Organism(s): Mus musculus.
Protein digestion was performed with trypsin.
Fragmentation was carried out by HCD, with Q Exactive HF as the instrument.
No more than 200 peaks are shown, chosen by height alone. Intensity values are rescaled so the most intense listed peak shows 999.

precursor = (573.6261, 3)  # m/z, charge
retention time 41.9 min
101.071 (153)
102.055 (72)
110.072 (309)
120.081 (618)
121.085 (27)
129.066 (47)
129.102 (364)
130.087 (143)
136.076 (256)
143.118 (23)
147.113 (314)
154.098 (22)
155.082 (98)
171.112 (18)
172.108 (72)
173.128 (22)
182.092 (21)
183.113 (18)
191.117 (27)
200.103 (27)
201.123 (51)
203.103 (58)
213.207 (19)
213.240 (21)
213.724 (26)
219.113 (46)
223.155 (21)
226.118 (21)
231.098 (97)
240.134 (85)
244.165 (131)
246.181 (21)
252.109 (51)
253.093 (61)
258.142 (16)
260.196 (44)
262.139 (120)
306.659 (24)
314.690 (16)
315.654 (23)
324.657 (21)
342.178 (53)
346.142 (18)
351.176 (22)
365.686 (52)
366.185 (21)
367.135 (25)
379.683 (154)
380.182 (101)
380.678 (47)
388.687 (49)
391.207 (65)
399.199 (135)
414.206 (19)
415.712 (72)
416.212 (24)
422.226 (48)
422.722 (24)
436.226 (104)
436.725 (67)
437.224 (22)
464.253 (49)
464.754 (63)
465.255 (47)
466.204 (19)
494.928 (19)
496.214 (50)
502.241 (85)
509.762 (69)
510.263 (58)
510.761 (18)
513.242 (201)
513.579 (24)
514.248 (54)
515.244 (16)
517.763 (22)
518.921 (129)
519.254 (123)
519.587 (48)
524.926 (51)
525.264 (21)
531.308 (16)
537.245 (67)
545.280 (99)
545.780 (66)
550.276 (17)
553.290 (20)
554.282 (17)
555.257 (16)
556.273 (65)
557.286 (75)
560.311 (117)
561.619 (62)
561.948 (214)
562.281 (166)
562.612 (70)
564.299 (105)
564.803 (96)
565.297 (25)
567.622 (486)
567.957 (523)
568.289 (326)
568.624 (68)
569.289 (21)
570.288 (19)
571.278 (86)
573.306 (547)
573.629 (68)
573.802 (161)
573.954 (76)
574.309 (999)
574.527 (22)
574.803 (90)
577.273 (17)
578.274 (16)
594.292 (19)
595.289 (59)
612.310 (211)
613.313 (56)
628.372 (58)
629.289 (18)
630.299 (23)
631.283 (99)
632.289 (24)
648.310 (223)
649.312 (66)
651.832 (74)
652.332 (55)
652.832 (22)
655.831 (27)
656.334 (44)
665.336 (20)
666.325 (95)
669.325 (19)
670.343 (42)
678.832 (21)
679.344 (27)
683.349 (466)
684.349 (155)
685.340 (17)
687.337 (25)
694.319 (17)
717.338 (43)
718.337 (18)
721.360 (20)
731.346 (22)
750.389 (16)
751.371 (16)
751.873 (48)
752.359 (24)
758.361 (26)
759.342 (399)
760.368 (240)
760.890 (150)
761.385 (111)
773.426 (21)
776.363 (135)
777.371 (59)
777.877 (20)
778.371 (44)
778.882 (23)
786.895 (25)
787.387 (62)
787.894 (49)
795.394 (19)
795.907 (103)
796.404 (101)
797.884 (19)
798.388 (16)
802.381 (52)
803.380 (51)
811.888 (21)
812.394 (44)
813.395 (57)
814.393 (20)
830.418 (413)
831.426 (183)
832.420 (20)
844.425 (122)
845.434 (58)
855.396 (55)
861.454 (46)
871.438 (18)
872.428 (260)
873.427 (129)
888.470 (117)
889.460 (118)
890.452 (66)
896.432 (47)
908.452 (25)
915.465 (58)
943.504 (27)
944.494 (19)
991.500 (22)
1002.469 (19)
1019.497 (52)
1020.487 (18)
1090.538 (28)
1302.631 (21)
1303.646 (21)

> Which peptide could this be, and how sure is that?
QAYREQLFAVNHDK
Probability correct: 99%
Competing matches: none in contention

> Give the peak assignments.
a1	101.071
Imm-E	102.055
Imm-H	110.072
Imm-F	120.081
Imm-F M+1	121.085
y1-H2O	129.102
y1-NH3	130.087
Imm-Y	136.076
internal AV-CO	143.118
y1	147.113
internal AV	171.112
a2	172.108
b2-H2O	182.092
internal FA-CO	191.117
b2	200.103
internal FA	219.113
internal NH	252.109
internal HD	253.093
y2	262.139
y5++	306.659
b5-H2O++	315.654
b5++	324.657
y6++	342.178
b3-NH3	346.142
internal VNH	351.176
internal NHD	367.135
b6-H2O++	379.683
b6-H2O++ M+1	380.182
b6++	388.687
internal AYR	391.207
y3	399.199
y7++	415.712
y7++ M+1	416.212
b7-H2O++	436.226
b7-H2O++ M+1	436.725
b7-H2O++ M+2	437.224
internal VNHD	466.204
y4-NH3	496.214
b4-NH3	502.241
b8-H2O++	509.762
b8-H2O++ M+1	510.263
b8-H2O++ M+2	510.761
y4	513.242
y4 M+1	514.248
b9-H2O++	545.280
b9-H2O++ M+1	545.780
b9++	554.282
p-H2O+++	567.622
p-H2O+++ M+1	567.957
p-H2O+++ M+2	568.289
p-H2O+++ M+3	568.624
p+++	573.629
internal YREQ	577.273
y5-NH3	595.289
y5	612.310
y5 M+1	613.313
b5-H2O	630.299
b5-NH3	631.283
b5-NH3 M+1	632.289
b5	648.310
b5 M+1	649.312
b11-H2O++	651.832
b11-H2O++ M+1	652.332
b11-H2O++ M+2	652.832
y6-H2O	665.336
y6-NH3	666.325
y11-NH3++	670.343
y6	683.349
y6 M+1	684.349
y12-NH3++	751.873
b6-H2O	758.361
b6-NH3	759.342
b6	776.363
b6 M+1	777.371
b6 M+2	778.371
y13-NH3++	787.387
y13-NH3++ M+1	787.894
y13++	795.907
y13++ M+1	796.404
y7-NH3	813.395
y7-NH3 M+1	814.393
y7	830.418
y7 M+1	831.426
a7	861.454
b7-H2O	871.438
b7-NH3	872.428
b7-NH3 M+1	873.427
b7	889.460
y8	943.504
b8-NH3	1019.497
b9-NH3	1090.538
b11-NH3	1303.646

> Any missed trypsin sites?
Yes, 1: after R4.

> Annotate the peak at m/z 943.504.
Ion y8 is the peak at m/z 943.504: the last 8 residues (LFAVNHDK), charge 1+.

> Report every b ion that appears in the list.
b2, b5, b6, b7 and b9.